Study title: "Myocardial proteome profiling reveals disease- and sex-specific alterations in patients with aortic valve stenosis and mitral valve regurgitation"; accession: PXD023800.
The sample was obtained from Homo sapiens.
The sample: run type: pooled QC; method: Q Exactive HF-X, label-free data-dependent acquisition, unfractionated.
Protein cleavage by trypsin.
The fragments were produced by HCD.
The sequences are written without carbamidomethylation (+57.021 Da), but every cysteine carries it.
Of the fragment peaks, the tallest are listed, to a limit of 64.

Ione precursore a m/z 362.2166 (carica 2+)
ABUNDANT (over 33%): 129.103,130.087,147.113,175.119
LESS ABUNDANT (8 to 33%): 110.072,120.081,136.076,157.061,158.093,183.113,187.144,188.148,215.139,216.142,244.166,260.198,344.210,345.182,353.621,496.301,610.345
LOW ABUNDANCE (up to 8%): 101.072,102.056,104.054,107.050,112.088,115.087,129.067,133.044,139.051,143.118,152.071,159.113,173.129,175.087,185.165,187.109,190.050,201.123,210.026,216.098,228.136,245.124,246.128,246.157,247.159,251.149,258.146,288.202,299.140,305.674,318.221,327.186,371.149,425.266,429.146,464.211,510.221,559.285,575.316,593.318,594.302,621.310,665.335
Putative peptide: GAVHALR (very likely, 85%) or another sequence or form (long shot, 15%)
Mods: none
Molecular formula: C31H54N12O8
Theoretical neutral mass: 722.4188 Da
Mass error: -0.2 ppm
Bond coverage: 4 of 6
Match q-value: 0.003
Protein's organism: Homo sapiens
Neutral mass: 722.419 Da
Specificity: one end was not made by the enzyme
Labelled peaks: a2 (101.072), imm(H) (110.072), imm(R-NH3) (112.088), b2 (129.067), y1-NH3 (158.093), y1 (175.119), b3 (228.136), y2 (288.202), y4 (496.301)